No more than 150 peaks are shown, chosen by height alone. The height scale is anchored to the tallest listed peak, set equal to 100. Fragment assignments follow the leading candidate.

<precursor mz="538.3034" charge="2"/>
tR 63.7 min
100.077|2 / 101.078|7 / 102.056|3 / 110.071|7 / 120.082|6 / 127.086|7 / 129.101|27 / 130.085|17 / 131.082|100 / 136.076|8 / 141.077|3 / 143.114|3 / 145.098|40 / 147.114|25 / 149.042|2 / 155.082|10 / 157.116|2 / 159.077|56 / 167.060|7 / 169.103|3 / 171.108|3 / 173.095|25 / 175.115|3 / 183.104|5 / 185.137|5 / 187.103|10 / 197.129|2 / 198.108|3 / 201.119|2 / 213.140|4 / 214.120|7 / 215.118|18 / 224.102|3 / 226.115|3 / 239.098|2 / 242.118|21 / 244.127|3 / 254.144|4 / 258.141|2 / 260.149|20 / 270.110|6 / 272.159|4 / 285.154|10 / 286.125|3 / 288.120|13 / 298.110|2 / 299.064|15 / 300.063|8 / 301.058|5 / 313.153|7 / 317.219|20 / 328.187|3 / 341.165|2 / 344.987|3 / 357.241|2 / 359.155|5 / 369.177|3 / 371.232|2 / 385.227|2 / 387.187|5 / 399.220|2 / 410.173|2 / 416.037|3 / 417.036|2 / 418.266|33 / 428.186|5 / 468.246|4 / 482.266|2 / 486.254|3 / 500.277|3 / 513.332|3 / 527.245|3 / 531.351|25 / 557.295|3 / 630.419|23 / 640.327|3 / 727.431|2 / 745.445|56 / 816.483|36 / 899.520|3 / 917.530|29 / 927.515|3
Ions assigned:
  147.114 y1
  317.219 y3
  418.266 y4
  531.351 y5
  630.419 y6
  745.445 y7
  816.483 y8
  917.530 y9
  159.077 b2
  129.101 y1-H2O
  130.085 y1-NH3
  727.431 y7-H2O
  899.520 y9-H2O
  313.153 b4-H2O
  527.245 b6-H2O
  640.327 b7-H2O
  131.082 a2
  244.127 int(ATA)
  270.110 int(TAD-H2O)
  272.159 int(LTG)
  288.120 int(TAD)
  328.187 int(DVL)
  359.155 int(ATAD)
  387.187 int(TADV)
Peptide matches:
1. SATADVLTGLK (99%)
Error: +0.1 ppm | Intensity explained: 60% | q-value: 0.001 | From protein: Dual specificity protein phosphatase 4 (LOC102588091, M1CLX9) | Species: Solanum tuberosum | Observed mass: 1074.592 Da

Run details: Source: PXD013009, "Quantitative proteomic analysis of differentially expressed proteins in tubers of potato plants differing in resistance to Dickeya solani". Taxonomy: Solanum tuberosum. Experimental condition: material: tuber tissue. Protease for the digest: trypsin. Source instrument: Q Exactive.